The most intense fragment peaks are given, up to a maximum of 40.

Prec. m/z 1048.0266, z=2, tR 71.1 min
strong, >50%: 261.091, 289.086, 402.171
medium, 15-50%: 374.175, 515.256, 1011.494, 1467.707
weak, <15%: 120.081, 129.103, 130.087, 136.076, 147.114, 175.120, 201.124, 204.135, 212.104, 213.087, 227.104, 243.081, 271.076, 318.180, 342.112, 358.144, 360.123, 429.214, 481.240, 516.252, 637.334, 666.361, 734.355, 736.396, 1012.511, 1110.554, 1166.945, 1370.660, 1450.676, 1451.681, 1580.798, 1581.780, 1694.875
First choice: [Delta:H(2)C(2)]-DM[Oxidation]IILPEMVGSMVGVYNGK (0.85)
Precursor mass error: +8.9 ppm
Share of listed intensity explained: 82%
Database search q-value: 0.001
Order not shown by the fragments: D1-M2, E7-M8, G10-M12, G14-V15
Peak identities: 147.114 y1; 204.135 y2; 318.180 y3; 481.240 y4; 637.334 y6; 736.396 y7; 1011.494 y10; 1110.554 y11; 1370.660 y13; 1467.707 y14; 734.355 y14 2+; 1580.798 y15; 289.086 b2; 402.171 b3; 515.256 b4; 129.103 y1-H2O; 130.087 y1-NH3; 1450.676 y14-NH3; 271.076 b2-H2O; 261.091 a2; 374.175 a3; 227.104 int PE; 358.144 int PEM; 136.076 Y immonium; 1451.681 y14-NH3 iso1

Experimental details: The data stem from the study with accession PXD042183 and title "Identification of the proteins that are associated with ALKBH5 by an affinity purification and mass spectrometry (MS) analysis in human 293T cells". Organism: Homo sapiens. The sample: strain: HEK293T; material: nuclear extract; genotype: overexpression of HA-tagged ALKBH5; treatment: anti-HA affinity purification (bait HA-ALKBH5); medium: DMEM with 10% fetal bovine serum; extract: anti-HA immunoprecipitate, in-gel. The sample was digested using trypsin. The mass spectrometer used was Q Exactive, with HCD as the fragmentation method.